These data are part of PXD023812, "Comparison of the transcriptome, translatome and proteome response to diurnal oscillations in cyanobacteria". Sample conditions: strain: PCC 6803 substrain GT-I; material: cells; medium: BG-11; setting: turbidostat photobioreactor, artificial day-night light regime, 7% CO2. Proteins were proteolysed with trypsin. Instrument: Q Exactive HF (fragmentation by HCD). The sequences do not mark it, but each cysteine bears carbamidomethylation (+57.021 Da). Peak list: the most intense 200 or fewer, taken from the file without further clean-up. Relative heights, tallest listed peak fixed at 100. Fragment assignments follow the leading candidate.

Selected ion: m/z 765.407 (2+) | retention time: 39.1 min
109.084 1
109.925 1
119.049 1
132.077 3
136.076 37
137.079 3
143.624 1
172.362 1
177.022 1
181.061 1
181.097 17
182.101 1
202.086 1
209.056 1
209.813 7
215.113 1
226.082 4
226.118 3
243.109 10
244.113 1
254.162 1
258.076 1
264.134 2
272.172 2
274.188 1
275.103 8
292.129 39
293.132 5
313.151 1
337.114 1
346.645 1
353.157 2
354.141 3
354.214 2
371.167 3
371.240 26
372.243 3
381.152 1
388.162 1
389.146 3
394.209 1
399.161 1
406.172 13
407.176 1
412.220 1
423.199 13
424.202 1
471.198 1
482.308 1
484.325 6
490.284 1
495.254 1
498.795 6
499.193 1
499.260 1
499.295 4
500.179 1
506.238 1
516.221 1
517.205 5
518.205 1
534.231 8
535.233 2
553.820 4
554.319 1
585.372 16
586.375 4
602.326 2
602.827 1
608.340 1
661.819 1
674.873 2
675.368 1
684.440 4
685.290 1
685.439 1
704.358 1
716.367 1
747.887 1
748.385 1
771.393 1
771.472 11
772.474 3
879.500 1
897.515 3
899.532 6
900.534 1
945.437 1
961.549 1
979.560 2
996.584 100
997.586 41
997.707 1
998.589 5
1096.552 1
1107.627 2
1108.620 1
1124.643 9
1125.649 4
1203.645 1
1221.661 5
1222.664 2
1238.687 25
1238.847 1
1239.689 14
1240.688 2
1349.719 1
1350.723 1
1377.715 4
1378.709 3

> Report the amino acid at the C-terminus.
It is valine (V).

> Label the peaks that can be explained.
274.19,y2+ +RV
371.24,y3+ +P
484.33,y4+ +L
585.37,y5+ +T
684.44,y6+ +V
771.47,y7+ +S
899.53,y8+ +Q
996.58,y9+ +P
498.80,y9++
1124.64,y10+ +Q
1238.69,y11+ +N
292.13,b2+ +YQ
406.17,b3+ +N
534.23,b4+ +Q
945.44,b8+
354.21,y3-NH3+
979.56,y9-NH3+
490.28,y9-NH3++
553.82,y10-H2O++
1221.66,y11-NH3+
1349.72,y12-NH3+
674.87,y12-H2O++
275.10,b2-NH3+
388.16,b3-H2O+
389.15,b3-NH3+
516.22,b4-H2O+
517.21,b4-NH3+
264.13,a2+
506.24,a4+
215.11,QN-CO internal
226.12,QP internal
243.11,QN internal
254.16,PR internal
313.15,PQS internal
371.17,QNQ internal
412.22,PQSV internal
136.08,immonium Y
137.08,immonium Y 13C
244.11,QN internal 13C
293.13,b2+ 13C
372.24,y3+ 13C
407.18,b3+ 13C
499.30,y9++ 13C
518.21,b4-NH3+ 13C
535.23,b4+ 13C
554.32,y10-H2O++ 13C
586.38,y5+ 13C
675.37,y12-H2O++ 13C
685.44,y6+ 13C
772.47,y7+ 13C
900.53,y8+ 13C
997.59,y9+ 13C
998.59,y9+ 13C2
1125.65,y10+ 13C
1222.66,y11-NH3+ 13C
1239.69,y11+ 13C
1240.69,y11+ 13C2
1350.72,y12-NH3+ 13C

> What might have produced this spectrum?
YQNQPQSVTLPRV (confidence 99%)

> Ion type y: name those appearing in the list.
y2, y3, y4, y5, y6, y7, y8, y9, y10 and y11.

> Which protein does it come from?
Sll1258 protein (sll1258, P74073), residues 181 to 193.